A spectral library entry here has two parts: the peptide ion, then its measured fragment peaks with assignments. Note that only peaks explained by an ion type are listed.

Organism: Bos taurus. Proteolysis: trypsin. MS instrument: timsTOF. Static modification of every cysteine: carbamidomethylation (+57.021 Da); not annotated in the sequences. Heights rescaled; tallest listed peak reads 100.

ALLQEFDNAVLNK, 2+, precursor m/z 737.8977
242.1504 4 internal LQ
261.1541 4 y2
298.2100 10 b3
374.2339 18 y3
400.1789 5 internal DNAV
405.1736 4 internal QEF
426.2701 7 b4
473.3001 7 y4
520.2018 7 internal QEFD
527.3188 5 y5-NH3
544.3461 7 y5
555.3123 19 b5
589.2878 15 y10²⁺
589.7914 17 y10²⁺+i
658.3795 15 y6
702.3741 6 b6
756.3757 9 y7-NH3
773.4103 21 y7
817.4075 7 b7
920.4769 67 y8
985.4786 5 b9-NH3
1049.5254 100 y9
1159.5627 34 y10-H2O
1177.5847 46 y10
1290.6625 29 y11
Posterior probability: 99%

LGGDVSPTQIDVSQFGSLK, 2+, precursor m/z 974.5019
329.1465 1 internal GGDV
414.2351 3 a5
442.2288 2 b5
490.7592 1 y9²⁺
501.2681 2 a6
511.2481 4 b6-H2O
529.2599 8 b6
551.3151 3 y5
626.3108 1 b7
662.3494 2 y6-NH3
727.3576 1 b8
766.4054 6 y7
803.4212 2 y15²⁺
803.9224 2 y15²⁺+i
865.4754 5 y8
917.9608 2 y18²⁺
965.9890 3 p-NH3²⁺
968.4959 6 b10
1093.5819 4 y10
1506.7772 12 y14
1947.9935 100 p
Posterior probability: 99%

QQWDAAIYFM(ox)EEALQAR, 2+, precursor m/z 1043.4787
374.2104 3 y3
443.1967 1 b3
487.2933 1 y4
501.2056 2 internal QWDA
540.2195 1 b4-H2O
541.2031 8 b4-NH3
558.3330 2 y5
612.2338 7 b5-NH3
629.2581 5 b5
672.3071 2 a6
682.2861 1 b6-H2O
683.2774 11 b6-NH3
700.2992 5 b6
785.3894 5 a7
796.3533 4 b7-NH3
813.3914 9 b7
915.4279 3 y15²⁺
963.4497 8 y8
970.4422 2 y16-H2O²⁺
1273.5720 12 y10
1386.6554 1 y11
2085.9431 100 p
Posterior probability: 99%

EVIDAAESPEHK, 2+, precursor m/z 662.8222
201.1248 7 a2
229.1213 8 b2
324.1935 3 b3-H2O
342.1964 9 b3
439.2185 4 b4-H2O
457.2242 2 b4
492.2177 3 y9²⁺
492.2525 4 y4-H2O
510.2665 27 y4
528.2559 11 b5
581.2940 17 b6-H2O
597.2982 21 y5
599.2997 16 b6
653.8170 34 p-H2O²⁺
708.3229 4 y6-H2O
726.3385 34 y6
728.3336 9 b7
797.3706 88 y7
815.3854 9 b8
850.3942 2 y8-H2O
868.4167 60 y8
965.4243 3 y9-H2O
966.4248 4 y9-NH3
983.4333 100 y9
1096.5291 76 y10
1160.5265 2 b11-H2O
1324.6329 77 p
Posterior probability: 98%